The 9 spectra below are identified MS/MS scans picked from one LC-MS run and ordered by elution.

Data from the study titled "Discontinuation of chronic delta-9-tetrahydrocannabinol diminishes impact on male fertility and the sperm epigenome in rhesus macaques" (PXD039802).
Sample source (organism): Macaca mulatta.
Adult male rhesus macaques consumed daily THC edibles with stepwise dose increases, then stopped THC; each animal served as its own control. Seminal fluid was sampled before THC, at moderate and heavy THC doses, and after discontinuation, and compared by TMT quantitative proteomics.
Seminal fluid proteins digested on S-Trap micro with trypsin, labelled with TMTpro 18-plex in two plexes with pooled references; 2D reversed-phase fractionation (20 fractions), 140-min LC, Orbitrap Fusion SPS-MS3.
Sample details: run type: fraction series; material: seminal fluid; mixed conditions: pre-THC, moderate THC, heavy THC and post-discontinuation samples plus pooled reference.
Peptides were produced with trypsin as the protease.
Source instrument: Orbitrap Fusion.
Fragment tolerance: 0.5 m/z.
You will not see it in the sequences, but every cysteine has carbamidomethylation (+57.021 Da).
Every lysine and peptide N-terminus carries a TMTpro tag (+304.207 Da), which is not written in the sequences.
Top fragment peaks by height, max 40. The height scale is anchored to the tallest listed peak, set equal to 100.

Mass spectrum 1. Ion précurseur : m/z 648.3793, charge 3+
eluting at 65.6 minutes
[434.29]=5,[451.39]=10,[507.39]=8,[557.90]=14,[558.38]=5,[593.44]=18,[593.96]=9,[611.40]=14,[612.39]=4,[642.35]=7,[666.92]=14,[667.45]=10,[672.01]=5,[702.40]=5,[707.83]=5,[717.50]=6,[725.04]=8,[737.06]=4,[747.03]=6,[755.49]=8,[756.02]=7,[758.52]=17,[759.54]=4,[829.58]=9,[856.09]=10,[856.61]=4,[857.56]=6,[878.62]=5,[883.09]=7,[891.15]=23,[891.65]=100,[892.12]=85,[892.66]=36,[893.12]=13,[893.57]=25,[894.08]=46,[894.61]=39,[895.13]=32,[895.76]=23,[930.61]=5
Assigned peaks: 451.39 (y1), 611.40 (y2), 758.52 (y3), 829.58 (y4), 930.61 (y5), 755.49 (y7^2), 507.39 (b3^2), 557.90 (b4^2), 666.92 (b6^2), 593.44 (b5^2 or y2-H2O), 612.39 (y2+i), 759.54 (y3+i)
Call: EKFTAFCK (99%)
Mods: only the fixed ones

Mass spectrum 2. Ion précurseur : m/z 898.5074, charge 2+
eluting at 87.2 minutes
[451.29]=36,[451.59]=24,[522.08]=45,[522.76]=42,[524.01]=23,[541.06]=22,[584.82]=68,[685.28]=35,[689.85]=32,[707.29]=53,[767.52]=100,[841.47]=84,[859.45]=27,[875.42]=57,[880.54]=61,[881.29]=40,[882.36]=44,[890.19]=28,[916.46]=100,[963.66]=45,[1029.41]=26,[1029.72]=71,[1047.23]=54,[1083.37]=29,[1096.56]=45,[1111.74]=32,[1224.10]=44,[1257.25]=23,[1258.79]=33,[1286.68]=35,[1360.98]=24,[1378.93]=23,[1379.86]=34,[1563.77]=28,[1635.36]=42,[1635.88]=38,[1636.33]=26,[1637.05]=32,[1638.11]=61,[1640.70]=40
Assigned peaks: 451.29 (y1), 522.08 (y2), 685.28 (y3), 859.45 (y5), 916.46 (y6), 1029.72 (y7), 1378.93 (y10), 689.85 (y10^2), 767.52 (b4), 880.54 (b5), 1111.74 (b8)
Call: LFSDLGSSYAK (99%)
Mods: only the fixed ones

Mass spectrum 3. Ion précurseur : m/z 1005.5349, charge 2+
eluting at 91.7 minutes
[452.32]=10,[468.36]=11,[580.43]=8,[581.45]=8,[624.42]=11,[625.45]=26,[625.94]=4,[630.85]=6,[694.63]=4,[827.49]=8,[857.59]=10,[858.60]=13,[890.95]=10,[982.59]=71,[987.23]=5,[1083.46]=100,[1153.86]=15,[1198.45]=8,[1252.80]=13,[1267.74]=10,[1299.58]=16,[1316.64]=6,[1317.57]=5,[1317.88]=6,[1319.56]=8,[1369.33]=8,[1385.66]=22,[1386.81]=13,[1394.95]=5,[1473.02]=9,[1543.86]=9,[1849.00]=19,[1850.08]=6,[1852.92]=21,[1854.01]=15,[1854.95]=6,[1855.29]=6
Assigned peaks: 625.45 (y3), 827.49 (y5), 1316.64 (y8), 468.36 (b1), 581.45 (b2), 694.63 (b3), 857.59 (b4), 1385.66 (b8), 1252.80 (b7-H2O), 1317.57 (y8+i), 1386.81 (b8+i)
Call: YLLYYYSDSSK (99%)
Mods: only the fixed ones

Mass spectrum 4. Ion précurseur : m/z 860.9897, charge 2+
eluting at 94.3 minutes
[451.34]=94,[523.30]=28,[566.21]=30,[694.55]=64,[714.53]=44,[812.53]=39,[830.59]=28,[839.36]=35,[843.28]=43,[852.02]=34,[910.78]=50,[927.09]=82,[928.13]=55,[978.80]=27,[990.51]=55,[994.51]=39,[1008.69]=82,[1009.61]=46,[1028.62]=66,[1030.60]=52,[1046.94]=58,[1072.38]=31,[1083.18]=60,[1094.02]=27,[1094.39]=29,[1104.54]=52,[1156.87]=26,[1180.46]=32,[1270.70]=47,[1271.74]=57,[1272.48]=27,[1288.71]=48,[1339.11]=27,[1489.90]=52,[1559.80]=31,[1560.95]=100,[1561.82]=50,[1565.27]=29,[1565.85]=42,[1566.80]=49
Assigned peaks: 451.34 (y1), 1028.62 (y6), 523.30 (b2), 1008.69 (b7), 1270.70 (b9), 852.02 (precursor-H2O^2), 1009.61 (b7+i)
Call: SMGITTLFDK (99%)
Mods: only the fixed ones

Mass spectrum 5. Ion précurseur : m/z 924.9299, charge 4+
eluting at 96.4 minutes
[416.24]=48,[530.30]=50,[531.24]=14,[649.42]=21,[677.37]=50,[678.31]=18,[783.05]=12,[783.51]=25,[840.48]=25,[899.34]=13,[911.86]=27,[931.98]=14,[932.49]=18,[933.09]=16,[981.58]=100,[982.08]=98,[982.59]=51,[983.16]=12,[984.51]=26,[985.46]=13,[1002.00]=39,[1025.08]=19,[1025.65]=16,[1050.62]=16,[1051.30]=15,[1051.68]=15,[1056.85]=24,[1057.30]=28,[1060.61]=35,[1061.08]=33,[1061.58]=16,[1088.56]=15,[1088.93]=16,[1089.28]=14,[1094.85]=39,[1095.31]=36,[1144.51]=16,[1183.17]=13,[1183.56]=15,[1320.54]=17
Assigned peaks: 416.24 (y4), 530.30 (y5), 677.37 (y6), 840.48 (y7), 984.51 (y9), 1144.51 (y10), 931.98 (b14^2), 981.58 (b15^2), 1025.08 (b16^2), 1060.61 (b17^2), 1088.93 (b18^2), 1183.56 (b20^2), 531.24 (y5+i), 678.31 (y6+i), 985.46 (y9+i)
Call: IYVDAVINHMCGNAVSAGTSSTCGSYFNPGSR (90%)
Mods: only the fixed ones

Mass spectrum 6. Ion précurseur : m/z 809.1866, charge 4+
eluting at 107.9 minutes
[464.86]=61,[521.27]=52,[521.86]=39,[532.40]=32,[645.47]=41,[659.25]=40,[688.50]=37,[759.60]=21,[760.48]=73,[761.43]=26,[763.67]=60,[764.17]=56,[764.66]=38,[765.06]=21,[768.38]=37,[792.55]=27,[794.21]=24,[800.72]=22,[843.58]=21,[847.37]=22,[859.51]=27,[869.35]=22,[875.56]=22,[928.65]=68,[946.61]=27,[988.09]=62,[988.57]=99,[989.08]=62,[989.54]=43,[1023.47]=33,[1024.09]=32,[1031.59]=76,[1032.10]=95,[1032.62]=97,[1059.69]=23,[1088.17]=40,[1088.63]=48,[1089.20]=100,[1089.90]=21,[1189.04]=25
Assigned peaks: 843.58 (y6), 988.09 (y15^2), 659.25 (y15^3), 1031.59 (y16^2), 1088.17 (y17^2), 763.67 (y18^3), 792.55 (y19^3), 532.40 (b2), 645.47 (b3), 760.48 (b4), 859.51 (b5), 946.61 (b6), 1059.69 (b7), 761.43 (b4+i)
Call: NLIDVSLLSPEHLQYLNHYYQTIR (90%)
Mods: only the fixed ones

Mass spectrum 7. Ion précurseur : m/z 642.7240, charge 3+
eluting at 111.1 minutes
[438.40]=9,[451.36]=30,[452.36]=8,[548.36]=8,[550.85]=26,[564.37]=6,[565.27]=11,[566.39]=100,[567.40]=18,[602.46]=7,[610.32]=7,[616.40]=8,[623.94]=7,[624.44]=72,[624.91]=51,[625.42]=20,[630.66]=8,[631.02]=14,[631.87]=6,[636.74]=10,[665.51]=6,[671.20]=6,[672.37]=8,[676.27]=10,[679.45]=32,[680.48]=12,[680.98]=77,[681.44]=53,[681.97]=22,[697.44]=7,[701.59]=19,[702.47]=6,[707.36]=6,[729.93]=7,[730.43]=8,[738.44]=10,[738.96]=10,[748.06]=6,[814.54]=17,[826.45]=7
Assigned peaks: 451.36 (y1), 566.39 (y2), 679.45 (y3), 826.45 (y4), 602.46 (b3), 701.59 (b4), 814.54 (b5), 550.85 (b8^2), 624.44 (b9^2), 680.98 (b10^2), 738.44 (b11^2), 636.74 (precursor-H2O^3), 452.36 (y1+i), 567.40 (y2+i), 680.48 (y3+i), 702.47 (b4+i)
Call: LALVINGDFLDK (99%)
Mods: only the fixed ones

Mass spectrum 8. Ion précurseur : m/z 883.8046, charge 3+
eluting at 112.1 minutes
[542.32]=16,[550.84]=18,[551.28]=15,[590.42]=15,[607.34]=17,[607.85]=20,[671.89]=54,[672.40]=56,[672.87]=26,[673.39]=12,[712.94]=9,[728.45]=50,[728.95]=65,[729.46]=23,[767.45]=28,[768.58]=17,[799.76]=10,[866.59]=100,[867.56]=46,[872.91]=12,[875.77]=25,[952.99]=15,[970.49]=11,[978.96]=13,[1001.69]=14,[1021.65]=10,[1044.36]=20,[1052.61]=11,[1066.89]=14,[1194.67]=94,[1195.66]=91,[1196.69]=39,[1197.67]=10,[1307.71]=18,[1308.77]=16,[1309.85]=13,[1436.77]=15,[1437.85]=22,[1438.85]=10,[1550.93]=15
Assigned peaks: 1194.67 (y10), 1307.71 (y11), 1436.77 (y12), 767.45 (b4), 866.59 (b5), 550.84 (b7^2), 607.85 (b8^2), 671.89 (b9^2), 728.45 (b10^2), 970.49 (b14^2), 1437.85 (b10-H2O), 768.58 (b4+i), 867.56 (b5+i), 1308.77 (y11+i), 1438.85 (b10-H2O+i)
Call: SEFVVPHLELPSWLTTGNYR (90%)
Mods: only the fixed ones

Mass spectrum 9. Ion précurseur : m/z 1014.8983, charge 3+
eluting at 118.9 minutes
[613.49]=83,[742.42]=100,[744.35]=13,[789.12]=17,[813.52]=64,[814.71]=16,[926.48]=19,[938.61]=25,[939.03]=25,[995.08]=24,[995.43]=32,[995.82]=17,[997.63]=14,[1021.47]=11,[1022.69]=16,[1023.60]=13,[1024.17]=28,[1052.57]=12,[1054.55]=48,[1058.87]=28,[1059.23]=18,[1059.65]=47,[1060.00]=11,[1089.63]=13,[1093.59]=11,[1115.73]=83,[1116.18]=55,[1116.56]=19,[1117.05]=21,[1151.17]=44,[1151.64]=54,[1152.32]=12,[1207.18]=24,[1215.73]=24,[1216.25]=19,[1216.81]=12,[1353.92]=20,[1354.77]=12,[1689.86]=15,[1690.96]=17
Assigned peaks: 613.49 (y5), 742.42 (y6), 813.52 (y7), 926.48 (y8), 997.63 (y9), 1054.55 (y10), 1353.92 (y12), 1022.69 (b7), 789.12 (b12^2), 1689.86 (b13), 938.61 (b14^2), 995.43 (b15^2), 1059.23 (b17^2), 1115.73 (b18^2), 1151.64 (b19^2), 1215.73 (b20^2), 1052.57 (y19-H2O^2), 814.71 (y7+i), 1354.77 (y12+i), 1690.96 (b13+i)
Call: LLGLYGTPDNIDIWIGAIAEPLVER (90%)
Mods: only the fixed ones